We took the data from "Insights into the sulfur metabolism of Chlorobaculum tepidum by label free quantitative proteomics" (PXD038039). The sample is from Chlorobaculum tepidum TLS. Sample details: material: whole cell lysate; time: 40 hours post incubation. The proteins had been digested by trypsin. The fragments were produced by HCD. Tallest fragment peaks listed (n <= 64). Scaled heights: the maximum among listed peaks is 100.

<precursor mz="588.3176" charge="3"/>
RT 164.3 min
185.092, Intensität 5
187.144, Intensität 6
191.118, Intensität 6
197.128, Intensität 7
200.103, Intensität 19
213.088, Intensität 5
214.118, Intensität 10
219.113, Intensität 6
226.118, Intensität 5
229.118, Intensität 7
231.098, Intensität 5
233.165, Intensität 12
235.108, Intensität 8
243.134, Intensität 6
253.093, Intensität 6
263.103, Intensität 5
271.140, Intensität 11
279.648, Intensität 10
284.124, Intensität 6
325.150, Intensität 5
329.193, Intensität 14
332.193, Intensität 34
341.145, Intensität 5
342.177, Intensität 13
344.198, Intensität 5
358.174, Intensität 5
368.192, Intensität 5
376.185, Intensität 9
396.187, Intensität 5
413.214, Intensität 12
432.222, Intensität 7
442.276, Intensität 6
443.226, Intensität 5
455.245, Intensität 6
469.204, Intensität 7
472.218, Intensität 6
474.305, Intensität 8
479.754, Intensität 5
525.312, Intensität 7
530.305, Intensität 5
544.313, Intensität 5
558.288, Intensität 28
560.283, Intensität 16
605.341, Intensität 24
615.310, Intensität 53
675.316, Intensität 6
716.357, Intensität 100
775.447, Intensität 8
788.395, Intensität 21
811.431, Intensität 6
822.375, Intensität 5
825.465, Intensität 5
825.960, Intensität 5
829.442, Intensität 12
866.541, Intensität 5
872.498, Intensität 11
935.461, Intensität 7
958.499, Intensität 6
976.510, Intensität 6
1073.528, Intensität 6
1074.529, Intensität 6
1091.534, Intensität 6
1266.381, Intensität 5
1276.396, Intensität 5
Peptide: EGTLFTIEPGIYLPGR (confidence 0.90)
Precursor mass error: +0.5 ppm
Matched intensity: 9%
From protein: Aminopeptidase P (pepP, Q8KC18)
Species: Chlorobaculum tepidum
Observed mass: 1761.931 Da
Order not fixed by the main ion series: E1-E8, G10-I11, P14-R16
Peak annotations: {"329.19": "y3", "442.28": "y4", "605.34": "y5", "775.45": "y7", "872.50": "y8"}